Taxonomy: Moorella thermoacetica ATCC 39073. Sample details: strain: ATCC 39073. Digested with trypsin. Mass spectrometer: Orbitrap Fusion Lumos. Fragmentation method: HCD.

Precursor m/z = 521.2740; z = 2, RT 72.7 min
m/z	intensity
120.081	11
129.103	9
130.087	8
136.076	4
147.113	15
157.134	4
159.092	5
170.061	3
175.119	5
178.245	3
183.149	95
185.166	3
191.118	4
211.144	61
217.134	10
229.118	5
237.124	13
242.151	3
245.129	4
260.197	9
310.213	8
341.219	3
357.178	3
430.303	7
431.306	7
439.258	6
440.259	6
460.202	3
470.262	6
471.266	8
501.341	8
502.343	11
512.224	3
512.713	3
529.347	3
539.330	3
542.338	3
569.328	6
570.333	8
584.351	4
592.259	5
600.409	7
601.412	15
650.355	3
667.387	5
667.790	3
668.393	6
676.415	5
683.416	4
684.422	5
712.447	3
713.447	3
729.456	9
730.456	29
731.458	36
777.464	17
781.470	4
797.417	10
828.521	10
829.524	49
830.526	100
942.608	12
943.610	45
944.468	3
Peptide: no reliable match